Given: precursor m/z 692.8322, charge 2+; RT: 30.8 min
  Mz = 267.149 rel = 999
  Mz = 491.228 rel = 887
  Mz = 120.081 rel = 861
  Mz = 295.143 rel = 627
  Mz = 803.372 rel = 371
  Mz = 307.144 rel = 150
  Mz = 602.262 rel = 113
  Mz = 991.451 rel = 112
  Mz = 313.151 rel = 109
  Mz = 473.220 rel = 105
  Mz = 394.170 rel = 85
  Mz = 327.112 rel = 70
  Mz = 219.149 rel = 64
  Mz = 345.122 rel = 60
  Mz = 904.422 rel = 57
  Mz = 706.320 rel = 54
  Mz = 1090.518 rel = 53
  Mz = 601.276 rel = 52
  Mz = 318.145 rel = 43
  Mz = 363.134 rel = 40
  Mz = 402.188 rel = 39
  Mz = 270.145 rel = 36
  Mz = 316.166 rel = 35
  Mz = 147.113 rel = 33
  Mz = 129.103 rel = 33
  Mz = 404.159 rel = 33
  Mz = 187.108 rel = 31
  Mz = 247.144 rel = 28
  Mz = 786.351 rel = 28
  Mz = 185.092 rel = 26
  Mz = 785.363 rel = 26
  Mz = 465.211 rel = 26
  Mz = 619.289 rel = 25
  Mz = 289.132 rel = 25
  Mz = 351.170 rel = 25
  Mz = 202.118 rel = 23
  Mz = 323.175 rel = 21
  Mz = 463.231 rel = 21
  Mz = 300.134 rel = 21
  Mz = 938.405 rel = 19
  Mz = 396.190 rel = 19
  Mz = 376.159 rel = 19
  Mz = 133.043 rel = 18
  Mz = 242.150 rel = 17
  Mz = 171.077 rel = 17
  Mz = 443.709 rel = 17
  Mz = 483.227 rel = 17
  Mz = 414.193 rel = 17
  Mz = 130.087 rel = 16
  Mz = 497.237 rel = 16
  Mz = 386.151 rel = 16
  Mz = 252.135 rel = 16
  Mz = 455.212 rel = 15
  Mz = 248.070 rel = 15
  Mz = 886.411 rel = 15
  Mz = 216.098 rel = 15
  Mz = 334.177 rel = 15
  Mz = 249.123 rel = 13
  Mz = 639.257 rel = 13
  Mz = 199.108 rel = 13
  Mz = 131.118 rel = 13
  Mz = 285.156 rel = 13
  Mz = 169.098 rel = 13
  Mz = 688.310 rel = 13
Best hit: FFVSTPSQPSC(cam)K 0.99
Modified residues: carbamidomethylation on C11 | Chemical formula: C62H93N15O19S | Error: +0.4 ppm | Intensity explained: 90%
Labelled peaks:
- Imm-F, 120.081
- y1-H2O, 129.103
- y1-NH3, 130.087
- Imm-C(cam), 133.043
- y1, 147.113
- internal-VS-H2O, 169.098
- internal-PS, 185.092
- internal-VS, 187.108
- internal-TP, 199.108
- internal-SQ, 216.098
- internal-FV-CO, 219.149
- internal-FV, 247.144
- internal-SC(cam), 248.070
- a2, 267.149
- y2-H2O, 289.132
- b2, 295.143
- y2, 307.144
- internal-PSQ, 313.151
- internal-FVS-H2O, 316.166
- internal-PSC(cam)-H2O, 327.112
- internal-FVS, 334.177
- internal-PSC(cam), 345.122
- y7(2+), 402.188
- y8-H2O(2+), 443.709
- b4-H2O, 463.231
- y4-H2O, 473.220
- y4, 491.228
- internal-PSQPS, 497.237
- y5-H2O, 601.276
- y5-NH3, 602.262
- y5, 619.289
- y6-H2O, 688.310
- y6, 706.320
- y7-H2O, 785.363
- y7-NH3, 786.351
- y7, 803.372
- y8-H2O, 886.411
- y8, 904.422
- y9, 991.451
- y10, 1090.518

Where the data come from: Recorded for this sample: run type: standard. Fragmentation by HCD. Source: synthetic peptides.